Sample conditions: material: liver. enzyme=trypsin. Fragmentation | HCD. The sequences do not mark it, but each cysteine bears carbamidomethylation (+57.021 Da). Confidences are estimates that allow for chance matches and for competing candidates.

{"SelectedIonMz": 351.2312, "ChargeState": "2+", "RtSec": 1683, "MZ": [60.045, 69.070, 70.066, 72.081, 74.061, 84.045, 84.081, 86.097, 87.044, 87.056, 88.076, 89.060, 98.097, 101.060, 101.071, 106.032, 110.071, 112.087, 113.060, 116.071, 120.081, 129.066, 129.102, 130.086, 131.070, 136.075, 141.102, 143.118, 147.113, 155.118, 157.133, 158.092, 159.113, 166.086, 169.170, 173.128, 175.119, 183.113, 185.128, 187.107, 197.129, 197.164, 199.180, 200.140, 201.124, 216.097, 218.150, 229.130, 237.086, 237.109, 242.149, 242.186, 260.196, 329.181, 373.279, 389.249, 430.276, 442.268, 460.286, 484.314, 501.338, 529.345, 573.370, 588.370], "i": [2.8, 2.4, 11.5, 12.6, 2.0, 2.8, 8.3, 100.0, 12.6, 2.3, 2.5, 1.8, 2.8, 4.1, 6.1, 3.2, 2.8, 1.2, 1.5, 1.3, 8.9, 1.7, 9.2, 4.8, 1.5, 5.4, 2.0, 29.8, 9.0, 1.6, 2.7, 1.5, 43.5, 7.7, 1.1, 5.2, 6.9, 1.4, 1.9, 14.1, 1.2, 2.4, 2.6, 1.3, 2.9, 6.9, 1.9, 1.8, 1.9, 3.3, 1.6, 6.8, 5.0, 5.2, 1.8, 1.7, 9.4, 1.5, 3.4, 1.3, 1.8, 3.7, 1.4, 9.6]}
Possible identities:
1) LSGAIIK - 0.45
2) LSAGILK - 0.45
Different peptides fit this precursor.
Peak assignments, taking the likeliest candidate: imm L/I (86.10), y6 (588.37), y1-H2O (129.10), y1 (147.11), imm K-NH3 (84.08), SGA internal (216.10), y2-H2O (242.19), b4 (329.18), a2 (173.13), y2 (260.20), y1-NH3 (130.09), b2 (201.12), imm S (60.05), y5 (501.34), y3 (373.28), GAI internal (242.15), b5 (442.27), b2-H2O (183.11), y5-NH3 (484.31)